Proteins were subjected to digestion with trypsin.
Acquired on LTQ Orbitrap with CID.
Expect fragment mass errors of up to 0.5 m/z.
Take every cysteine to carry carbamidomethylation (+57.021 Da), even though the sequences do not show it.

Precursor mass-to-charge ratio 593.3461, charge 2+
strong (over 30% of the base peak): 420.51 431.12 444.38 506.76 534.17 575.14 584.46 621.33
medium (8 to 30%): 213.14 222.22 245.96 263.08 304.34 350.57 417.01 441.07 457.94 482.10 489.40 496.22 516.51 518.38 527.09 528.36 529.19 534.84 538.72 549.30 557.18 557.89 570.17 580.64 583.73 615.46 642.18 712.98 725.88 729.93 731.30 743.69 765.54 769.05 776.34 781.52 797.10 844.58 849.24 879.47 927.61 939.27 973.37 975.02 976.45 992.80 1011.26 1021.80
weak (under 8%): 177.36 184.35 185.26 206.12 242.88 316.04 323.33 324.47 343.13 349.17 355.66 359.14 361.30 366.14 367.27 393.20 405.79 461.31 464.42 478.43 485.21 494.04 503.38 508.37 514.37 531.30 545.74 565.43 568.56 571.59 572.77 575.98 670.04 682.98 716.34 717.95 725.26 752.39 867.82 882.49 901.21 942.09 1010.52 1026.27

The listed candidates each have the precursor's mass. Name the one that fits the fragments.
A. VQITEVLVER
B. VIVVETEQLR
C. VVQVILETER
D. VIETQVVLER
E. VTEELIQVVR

Option D, VIETQVVLER.

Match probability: 99%
Interpreted peaks: y2 +ER at 304.34, y4 +VL at 516.51, y5 +V at 615.46, y6 +Q at 743.69, y7 +T at 844.58, b2 +VI at 213.14, b5 +ETQ at 571.59, prec-H2O(2+) at 584.46